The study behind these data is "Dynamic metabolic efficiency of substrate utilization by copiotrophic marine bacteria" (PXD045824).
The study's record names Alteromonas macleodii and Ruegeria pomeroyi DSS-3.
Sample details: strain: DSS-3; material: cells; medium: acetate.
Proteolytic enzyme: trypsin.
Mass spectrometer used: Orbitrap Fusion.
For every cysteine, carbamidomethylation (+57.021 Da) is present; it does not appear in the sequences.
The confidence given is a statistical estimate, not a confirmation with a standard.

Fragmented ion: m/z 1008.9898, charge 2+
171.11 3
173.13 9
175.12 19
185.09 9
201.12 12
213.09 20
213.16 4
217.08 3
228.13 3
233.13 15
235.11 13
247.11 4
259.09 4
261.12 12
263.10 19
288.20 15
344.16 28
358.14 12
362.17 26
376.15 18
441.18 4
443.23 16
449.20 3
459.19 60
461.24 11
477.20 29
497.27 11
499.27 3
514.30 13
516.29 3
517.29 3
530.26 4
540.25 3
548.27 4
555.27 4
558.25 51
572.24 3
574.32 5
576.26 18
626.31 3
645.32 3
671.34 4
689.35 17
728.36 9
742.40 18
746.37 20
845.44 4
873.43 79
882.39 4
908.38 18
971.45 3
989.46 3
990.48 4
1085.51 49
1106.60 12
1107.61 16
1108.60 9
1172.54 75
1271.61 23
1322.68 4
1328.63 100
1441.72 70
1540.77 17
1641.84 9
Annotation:
y(1) +R: 175.12
y(2) +I: 288.20
y(4) +PE: 514.30
y(6) +PM: 742.40
y(7) +M: 873.43
y(9) +PD: 1085.51
y(10) +S: 1172.54
y(11) +V: 1271.61
y(12) +G: 1328.63
y(13) +L: 1441.72
y(14) +V: 1540.77
y(15) +T: 1641.84
b(2) +DP: 213.09
b(3) +Y: 376.15
b(4) +T: 477.20
b(5) +V: 576.26
b(6) +L: 689.35
b(7) +G: 746.37
b(8) +V: 845.44
y(4)-17: 497.27
b(3)-18: 358.14
b(4)-18: 459.19
b(5)-18: 558.25
b(6)-18: 671.34
b(7)-18: 728.36
a(2): 185.09
a(5): 548.27
int. LG: 171.11
int. TV-28: 173.13
int. TV: 201.12
int. VL: 213.16
int. PY-28: 233.13
int. PY: 261.12
int. PYT-18: 344.16
int. PYT: 362.17
int. PDMP: 441.18
int. PYTV: 461.24
int. PYTVL: 574.32
Putative peptide: DPYTVLGVSPDMPMPEIR
Reliability: very high
Mods: none; Elemental formula: C89H141N21O28S2; Theoretical neutral mass: 2015.9696 Da; Precursor error: -2.3 ppm; Intensity explained: 84%; Bonds covered: 13 of 17; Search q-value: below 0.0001; Species: Ruegeria pomeroyi; Order not fixed by the main ion series: D1-P2, P10-D11, P13-M14, P15-E16